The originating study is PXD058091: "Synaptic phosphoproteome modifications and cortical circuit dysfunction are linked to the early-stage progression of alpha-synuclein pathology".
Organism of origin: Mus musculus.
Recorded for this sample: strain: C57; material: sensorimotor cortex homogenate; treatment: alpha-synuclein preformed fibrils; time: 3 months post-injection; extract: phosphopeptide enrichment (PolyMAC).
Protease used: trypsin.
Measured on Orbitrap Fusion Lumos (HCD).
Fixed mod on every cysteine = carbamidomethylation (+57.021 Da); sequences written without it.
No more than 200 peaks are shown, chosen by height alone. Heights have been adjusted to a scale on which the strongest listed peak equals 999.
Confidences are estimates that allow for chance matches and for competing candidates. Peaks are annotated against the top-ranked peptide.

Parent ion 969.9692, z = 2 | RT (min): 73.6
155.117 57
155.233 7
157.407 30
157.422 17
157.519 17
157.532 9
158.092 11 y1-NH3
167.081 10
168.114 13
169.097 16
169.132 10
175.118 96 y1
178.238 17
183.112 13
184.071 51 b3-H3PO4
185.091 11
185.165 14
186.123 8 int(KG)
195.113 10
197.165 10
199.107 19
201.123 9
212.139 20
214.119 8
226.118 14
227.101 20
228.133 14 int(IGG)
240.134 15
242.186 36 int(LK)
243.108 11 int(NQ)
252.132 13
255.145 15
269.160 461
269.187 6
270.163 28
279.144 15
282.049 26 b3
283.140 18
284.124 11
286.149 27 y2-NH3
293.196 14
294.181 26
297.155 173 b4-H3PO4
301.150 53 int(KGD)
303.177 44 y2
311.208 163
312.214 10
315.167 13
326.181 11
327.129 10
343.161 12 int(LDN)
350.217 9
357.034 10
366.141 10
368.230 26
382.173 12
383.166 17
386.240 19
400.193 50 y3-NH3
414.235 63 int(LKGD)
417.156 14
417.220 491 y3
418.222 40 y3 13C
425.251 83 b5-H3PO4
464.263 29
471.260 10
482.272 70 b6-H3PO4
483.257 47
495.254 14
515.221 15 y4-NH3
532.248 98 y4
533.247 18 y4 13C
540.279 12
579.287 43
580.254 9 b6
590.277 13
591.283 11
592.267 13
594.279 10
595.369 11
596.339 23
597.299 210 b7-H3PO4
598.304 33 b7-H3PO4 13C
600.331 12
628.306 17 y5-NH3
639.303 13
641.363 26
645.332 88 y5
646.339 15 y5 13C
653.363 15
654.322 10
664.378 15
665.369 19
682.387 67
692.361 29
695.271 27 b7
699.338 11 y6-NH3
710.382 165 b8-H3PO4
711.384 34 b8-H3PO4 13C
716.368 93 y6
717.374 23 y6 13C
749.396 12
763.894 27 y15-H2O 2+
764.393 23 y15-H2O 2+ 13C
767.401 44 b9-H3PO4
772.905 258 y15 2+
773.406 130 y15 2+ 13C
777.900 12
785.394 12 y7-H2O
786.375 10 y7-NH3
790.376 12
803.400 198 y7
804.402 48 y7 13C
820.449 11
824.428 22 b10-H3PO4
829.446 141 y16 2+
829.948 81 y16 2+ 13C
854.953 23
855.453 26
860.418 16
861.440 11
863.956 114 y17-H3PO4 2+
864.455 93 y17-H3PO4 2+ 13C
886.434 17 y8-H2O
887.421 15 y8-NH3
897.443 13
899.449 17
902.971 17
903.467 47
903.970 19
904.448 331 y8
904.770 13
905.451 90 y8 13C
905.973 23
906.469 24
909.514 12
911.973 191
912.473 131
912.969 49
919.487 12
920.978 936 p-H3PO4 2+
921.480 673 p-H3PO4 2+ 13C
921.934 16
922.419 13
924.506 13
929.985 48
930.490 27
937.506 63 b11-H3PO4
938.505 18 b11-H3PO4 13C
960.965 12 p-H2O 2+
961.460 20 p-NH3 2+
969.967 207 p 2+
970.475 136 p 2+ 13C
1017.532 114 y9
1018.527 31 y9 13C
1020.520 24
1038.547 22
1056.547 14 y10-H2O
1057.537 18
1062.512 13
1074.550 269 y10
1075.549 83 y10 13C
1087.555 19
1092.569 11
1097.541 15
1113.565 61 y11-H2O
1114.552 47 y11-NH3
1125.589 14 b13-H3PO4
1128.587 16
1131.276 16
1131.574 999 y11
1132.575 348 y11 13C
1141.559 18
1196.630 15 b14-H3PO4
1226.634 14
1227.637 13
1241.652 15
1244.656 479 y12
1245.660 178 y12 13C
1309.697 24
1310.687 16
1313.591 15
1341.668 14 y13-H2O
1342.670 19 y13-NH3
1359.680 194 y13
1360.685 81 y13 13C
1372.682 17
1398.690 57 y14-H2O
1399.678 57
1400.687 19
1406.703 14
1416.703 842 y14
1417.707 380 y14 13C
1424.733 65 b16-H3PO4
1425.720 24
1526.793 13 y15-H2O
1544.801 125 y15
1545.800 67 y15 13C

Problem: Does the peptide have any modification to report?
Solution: Yes, it is modified: phosphorylation on S3.

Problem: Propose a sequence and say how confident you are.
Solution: GGS(+79.97)LKGDIGGLTSALDNQR [99%]

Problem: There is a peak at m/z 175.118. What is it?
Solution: m/z 175.118, ion y1, the last residue (R), charge 1+.

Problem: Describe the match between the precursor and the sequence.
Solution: Expected m/z 969.9677; deviation +1.6 ppm.